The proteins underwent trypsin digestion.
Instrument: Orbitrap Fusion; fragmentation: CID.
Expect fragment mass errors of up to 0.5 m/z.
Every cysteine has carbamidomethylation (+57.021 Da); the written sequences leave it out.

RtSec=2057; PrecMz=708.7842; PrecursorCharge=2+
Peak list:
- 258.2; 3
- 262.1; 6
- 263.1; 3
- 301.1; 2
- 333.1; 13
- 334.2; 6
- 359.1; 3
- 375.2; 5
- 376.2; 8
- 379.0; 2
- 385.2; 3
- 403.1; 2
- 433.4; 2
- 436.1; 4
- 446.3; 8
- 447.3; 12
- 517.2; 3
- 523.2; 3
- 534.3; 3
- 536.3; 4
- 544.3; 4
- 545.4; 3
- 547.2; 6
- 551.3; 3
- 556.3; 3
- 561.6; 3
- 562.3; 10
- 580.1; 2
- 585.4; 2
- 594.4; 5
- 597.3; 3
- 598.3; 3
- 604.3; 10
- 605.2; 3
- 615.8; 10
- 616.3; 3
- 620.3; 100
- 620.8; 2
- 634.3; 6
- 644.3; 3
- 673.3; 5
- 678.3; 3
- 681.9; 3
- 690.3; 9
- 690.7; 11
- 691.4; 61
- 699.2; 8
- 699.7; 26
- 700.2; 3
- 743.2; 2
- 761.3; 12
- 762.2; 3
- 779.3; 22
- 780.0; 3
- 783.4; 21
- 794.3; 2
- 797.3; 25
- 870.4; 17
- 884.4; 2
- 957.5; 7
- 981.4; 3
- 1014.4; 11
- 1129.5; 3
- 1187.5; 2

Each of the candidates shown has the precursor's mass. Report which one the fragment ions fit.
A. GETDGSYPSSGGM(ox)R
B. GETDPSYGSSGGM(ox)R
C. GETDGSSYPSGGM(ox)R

GETDGSSYPSGGM(ox)R, listed as C.

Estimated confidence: 0.99
Annotation:
* 523.2 = y5
* 620.3 = y6
* 783.4 = y7
* 870.4 = y8
* 957.5 = y9
* 1014.4 = y10
* 1129.5 = y11
* 615.8 = y12²⁺
* 547.2 = b6
* 634.3 = b7
* 797.3 = b8
* 981.4 = b10
* 385.2 = b4-H2O
* 616.3 = b7-H2O
* 779.3 = b8-H2O
* 375.2 = a4
* 699.7 = precursor-H2O²⁺